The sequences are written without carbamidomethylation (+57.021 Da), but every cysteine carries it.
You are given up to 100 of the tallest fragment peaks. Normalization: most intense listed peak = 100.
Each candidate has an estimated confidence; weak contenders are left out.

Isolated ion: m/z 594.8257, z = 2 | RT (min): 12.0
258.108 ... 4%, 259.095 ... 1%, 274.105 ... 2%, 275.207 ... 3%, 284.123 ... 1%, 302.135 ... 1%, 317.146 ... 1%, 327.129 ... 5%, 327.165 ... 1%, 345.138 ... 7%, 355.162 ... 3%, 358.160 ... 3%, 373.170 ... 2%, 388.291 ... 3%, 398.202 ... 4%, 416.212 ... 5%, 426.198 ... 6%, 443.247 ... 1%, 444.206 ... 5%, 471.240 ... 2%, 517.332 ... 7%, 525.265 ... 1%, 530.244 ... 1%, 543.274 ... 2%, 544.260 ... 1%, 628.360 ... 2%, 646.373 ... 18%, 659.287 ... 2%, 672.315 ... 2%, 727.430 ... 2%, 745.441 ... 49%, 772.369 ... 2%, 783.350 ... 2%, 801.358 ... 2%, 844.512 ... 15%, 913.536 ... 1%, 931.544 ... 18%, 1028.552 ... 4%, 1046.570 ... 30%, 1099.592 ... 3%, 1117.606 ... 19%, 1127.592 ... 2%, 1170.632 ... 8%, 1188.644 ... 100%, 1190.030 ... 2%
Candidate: AADSVVEELKK 99%
Calculated mass: 1187.6398 Da
Precursor mass error: -2.5 ppm
Bonds covered: 9 of 10
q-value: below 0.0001
Protein: Chaperonin GroEL (groEL, B2UKV8)
Precursor neutral mass: 1187.637 Da
Residues the ladder does not order: none
Annotated peaks: {"1188.64": "prec", "745.44": "y6", "1046.57": "y9", "1117.61": "y10", "646.37": "y5", "931.54": "y8", "844.51": "y7", "345.14": "b4", "517.33": "y4", "426.20": "b5-18", "327.13": "b4-18", "444.21": "b5", "416.21": "a5", "1028.55": "y9-18", "258.11": "b3", "388.29": "y3", "275.21": "y2", "358.16": "internal-VEE", "1099.59": "y10-18", "801.36": "b8", "373.17": "internal-ADSV", "543.27": "b6", "628.36": "y5-18", "727.43": "y6-18", "672.32": "b7", "783.35": "b8-18", "471.24": "internal-VEEL", "284.12": "internal-DSV-18", "302.14": "internal-DSV", "525.27": "b6-18", "913.54": "y8-18", "317.15": "a4"}

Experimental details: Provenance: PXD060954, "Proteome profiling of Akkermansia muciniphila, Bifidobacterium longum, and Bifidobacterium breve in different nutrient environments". In terms of species, the sample is from Akkermansia muciniphila ATCC BAA-835. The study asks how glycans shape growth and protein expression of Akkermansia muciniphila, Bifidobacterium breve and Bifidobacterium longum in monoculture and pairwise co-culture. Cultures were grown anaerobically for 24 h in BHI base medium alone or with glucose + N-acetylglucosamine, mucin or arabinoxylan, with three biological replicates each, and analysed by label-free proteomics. Experimental condition: strain: ATCC BAA-835; treatment: monoculture; medium: BHI base medium; material: cell pellet; time: 24 h. Protease used: trypsin. Instrument of acquisition: timsTOF Pro.